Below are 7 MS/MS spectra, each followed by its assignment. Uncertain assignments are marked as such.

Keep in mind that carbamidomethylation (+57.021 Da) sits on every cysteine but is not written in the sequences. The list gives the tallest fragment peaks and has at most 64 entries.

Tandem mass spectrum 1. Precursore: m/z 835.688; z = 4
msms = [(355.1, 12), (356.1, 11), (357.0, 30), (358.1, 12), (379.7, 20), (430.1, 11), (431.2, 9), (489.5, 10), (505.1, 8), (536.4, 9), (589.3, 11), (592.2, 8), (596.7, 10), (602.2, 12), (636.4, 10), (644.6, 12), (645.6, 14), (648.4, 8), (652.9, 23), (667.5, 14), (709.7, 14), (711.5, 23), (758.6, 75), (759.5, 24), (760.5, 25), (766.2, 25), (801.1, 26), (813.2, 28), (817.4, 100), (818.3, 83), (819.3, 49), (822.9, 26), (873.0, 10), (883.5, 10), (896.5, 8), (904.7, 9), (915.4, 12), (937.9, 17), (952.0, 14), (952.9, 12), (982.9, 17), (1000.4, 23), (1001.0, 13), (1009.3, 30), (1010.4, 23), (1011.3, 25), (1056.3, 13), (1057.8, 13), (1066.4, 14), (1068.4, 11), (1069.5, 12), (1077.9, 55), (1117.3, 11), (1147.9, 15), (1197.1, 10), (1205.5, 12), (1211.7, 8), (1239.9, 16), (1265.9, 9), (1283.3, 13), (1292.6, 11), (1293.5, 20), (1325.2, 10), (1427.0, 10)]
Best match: no reliable match

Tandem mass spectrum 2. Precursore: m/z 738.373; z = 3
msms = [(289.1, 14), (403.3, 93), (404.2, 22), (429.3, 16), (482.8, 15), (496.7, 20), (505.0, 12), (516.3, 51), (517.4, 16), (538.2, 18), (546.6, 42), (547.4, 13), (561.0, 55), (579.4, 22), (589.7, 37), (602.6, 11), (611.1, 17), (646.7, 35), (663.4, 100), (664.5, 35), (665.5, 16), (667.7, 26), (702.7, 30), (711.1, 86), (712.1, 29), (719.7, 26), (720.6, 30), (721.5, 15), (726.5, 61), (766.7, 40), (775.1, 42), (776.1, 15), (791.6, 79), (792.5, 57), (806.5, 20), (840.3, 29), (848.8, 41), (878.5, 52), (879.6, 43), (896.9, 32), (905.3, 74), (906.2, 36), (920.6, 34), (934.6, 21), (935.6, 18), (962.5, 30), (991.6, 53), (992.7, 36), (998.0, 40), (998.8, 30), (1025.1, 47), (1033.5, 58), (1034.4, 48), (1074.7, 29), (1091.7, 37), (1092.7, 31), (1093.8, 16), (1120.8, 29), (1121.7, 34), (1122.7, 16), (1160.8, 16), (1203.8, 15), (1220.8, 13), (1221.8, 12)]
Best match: unidentified

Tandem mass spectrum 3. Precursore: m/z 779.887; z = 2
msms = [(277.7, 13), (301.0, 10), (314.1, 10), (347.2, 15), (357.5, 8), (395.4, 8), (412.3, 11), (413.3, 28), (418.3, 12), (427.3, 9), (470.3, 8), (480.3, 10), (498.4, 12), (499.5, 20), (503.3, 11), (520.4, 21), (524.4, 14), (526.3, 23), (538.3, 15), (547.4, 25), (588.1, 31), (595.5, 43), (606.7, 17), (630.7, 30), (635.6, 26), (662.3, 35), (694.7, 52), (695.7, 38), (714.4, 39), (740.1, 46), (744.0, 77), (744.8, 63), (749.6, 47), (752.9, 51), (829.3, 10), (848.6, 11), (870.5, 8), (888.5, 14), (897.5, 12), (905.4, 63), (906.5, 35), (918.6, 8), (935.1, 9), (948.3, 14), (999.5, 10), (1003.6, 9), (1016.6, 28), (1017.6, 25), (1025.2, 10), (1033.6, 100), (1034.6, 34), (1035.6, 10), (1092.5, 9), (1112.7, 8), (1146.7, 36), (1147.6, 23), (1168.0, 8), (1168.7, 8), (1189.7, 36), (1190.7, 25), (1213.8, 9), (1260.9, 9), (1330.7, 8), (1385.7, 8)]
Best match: VAELLQQDDEATAR (98%)
Mods: none
Chemical formula: C64H107N19O26
Monoisotopic mass: 1557.7635 Da
Peak annotations:
347.2  y3
395.4  b4-18
413.3  b4
418.3  y4
498.4  a5
526.3  b5
547.4  y5
630.7  y11(2+)
662.3  y6
694.7  y12(2+)
888.5  y8-17
897.5  b8
905.4  y8
906.5  y8 13C
1033.6  y9
1034.6  y9 13C
1146.7  y10
1147.6  y10 13C

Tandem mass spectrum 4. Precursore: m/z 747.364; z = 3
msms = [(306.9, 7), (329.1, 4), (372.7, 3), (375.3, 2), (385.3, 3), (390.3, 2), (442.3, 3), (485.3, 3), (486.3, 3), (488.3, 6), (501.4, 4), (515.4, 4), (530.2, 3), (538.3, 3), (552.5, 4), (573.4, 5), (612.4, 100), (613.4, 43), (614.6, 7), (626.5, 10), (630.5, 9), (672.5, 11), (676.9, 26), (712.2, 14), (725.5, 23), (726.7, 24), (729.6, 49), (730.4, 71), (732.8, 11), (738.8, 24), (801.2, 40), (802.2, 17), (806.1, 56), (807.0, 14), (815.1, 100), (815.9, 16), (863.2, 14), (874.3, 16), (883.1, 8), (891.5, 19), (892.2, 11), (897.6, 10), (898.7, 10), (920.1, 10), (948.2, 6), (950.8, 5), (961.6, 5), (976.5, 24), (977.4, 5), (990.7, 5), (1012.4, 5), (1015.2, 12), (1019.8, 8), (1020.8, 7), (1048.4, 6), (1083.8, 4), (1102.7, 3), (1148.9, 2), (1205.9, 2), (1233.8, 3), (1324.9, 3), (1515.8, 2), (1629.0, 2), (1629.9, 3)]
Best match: SDGSLSEICHWADGIPLNLR (98%)
Mods: only the fixed ones
Chemical formula: C96H150N28O32S
Monoisotopic mass: 2239.0692 Da
Peak annotations:
306.9  y5(2+)
329.1  b4-18
385.3  y3-17
442.3  b5-18
515.4  y4
612.4  y5
613.4  y5 13C
672.5  b12(2+)
725.5  y6
726.7  y12(2+)
729.6  b13(2+)
806.1  b15-18(2+)
815.1  b15(2+)
863.2  b16(2+)
897.6  y8
920.1  b17(2+)
1019.8  y18(2+)
1515.8  b14

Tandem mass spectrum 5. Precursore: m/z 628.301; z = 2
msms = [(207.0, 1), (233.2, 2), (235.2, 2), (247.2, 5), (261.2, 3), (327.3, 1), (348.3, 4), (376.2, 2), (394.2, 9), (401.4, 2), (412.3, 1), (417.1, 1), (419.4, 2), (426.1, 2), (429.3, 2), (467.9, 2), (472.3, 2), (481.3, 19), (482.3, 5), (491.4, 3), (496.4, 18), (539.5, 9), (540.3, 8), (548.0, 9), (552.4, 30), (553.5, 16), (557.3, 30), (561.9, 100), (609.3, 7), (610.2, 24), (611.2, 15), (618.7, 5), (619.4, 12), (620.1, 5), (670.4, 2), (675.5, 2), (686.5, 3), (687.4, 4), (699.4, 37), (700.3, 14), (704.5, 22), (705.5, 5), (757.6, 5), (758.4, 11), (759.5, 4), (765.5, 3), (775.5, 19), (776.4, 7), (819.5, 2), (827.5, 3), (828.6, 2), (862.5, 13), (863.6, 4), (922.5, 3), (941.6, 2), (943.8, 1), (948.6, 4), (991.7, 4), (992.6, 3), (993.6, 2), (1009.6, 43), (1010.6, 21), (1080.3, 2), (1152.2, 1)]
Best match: no confident match

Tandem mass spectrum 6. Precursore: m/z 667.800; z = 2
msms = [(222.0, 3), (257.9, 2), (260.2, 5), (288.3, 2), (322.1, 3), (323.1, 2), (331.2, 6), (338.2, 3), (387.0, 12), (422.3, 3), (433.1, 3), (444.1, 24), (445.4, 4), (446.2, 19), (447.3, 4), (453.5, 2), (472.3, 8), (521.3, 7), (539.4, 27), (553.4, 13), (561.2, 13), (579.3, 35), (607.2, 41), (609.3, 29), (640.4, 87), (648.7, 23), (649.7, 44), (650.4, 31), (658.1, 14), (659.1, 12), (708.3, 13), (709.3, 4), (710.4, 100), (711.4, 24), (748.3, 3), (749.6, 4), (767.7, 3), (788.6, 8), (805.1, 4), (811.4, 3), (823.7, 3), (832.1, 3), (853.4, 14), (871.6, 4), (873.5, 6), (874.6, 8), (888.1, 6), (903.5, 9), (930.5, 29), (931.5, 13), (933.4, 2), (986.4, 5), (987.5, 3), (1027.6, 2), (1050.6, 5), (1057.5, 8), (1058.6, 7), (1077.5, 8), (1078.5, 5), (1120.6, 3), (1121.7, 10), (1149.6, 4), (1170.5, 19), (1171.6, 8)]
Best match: EQM[Oxidation]GYTYDALK (99%)
Mods: oxidation on M3
Chemical formula: C58H87N13O21S
Monoisotopic mass: 1333.5860 Da
Peak annotations:
257.9  b2
260.2  y2
331.2  y3
387.0  b3-18
444.1  b4-18
446.2  y4
447.3  y4 13C
539.4  y9(2+)
607.2  b5-18
609.3  y5
708.3  b6-18
710.4  y6
711.4  y6 13C
873.5  y7
930.5  y8
931.5  y8 13C
986.4  b8-18
987.5  b8-18 13C
1057.5  b9-18
1058.6  b9-18 13C
1077.5  y9
1078.5  y9 13C
1170.5  b10-18
1171.6  b10-18 13C

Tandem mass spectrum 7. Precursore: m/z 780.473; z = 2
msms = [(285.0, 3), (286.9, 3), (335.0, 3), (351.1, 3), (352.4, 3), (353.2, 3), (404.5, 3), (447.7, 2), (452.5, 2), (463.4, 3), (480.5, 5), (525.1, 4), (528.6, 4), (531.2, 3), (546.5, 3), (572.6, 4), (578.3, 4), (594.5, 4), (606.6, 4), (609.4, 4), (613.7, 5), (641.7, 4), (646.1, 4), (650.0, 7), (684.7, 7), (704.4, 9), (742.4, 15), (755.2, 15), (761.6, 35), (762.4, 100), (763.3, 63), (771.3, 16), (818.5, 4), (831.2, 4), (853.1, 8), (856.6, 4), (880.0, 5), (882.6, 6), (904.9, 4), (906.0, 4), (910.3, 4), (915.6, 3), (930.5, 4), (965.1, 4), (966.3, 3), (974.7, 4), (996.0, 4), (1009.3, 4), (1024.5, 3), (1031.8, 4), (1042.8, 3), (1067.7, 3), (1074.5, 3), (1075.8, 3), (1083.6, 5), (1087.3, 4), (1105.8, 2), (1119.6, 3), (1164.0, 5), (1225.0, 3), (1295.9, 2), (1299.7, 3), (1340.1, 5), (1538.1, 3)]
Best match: unknown

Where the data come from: The sample comes from Populus tremula x Populus alba. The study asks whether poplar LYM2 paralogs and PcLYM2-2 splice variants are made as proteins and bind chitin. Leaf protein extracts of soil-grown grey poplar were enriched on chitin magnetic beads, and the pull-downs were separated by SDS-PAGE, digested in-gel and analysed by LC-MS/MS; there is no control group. The proteins were cleaved with trypsin. Mass spectrometer used: LTQ Orbitrap Velos. Low-resolution MS/MS; allow 0.5 m/z on fragment masses.